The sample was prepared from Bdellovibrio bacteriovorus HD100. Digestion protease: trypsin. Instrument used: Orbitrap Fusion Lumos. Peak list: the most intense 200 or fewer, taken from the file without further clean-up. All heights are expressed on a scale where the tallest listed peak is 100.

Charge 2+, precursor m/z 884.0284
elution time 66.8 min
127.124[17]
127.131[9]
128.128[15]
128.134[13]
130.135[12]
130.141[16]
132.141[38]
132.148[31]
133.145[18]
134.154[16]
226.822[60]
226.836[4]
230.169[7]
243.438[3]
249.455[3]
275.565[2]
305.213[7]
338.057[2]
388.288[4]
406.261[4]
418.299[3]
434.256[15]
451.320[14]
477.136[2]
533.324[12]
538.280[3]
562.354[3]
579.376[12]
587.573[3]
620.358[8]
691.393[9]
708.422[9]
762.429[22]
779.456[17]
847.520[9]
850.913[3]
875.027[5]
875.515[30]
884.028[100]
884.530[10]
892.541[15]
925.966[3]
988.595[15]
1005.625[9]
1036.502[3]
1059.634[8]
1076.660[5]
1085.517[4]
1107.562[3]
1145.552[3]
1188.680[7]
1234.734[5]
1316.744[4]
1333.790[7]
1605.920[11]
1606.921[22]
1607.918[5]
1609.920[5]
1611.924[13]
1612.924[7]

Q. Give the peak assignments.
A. reporter at 127.124, reporter at 127.131, reporter at 128.128, reporter at 128.134, reporter at 130.135, reporter at 130.141, reporter at 132.141, reporter at 132.148, reporter at 133.145, reporter at 134.154, tag ion at 305.213, a1 at 406.261, b1 at 434.256, y1 at 451.320, b2 at 533.324, y2-NH3 at 562.354, y2 at 579.376, b3 at 620.358, b4 at 691.393, y3 at 708.422, b5 at 762.429, y4 at 779.456, a6 at 847.520, prec-H2O++ at 875.027, b6 at 875.515, prec++ at 884.028, prec++ M+1 at 884.530, y5 at 892.541, b7 at 988.595, y6 at 1005.625, b8 at 1059.634, y7 at 1076.660, b9 at 1188.680, y9 at 1234.734, b10 at 1316.744, y10 at 1333.790

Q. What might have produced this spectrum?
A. (tmtpro)-EVSAALLAEQK(tmtpro)
Confidence: very high, 99%

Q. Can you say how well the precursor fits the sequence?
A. Using the theoretical m/z of 884.0290, one obtains an error of -0.7 ppm.

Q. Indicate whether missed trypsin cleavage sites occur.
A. No, none.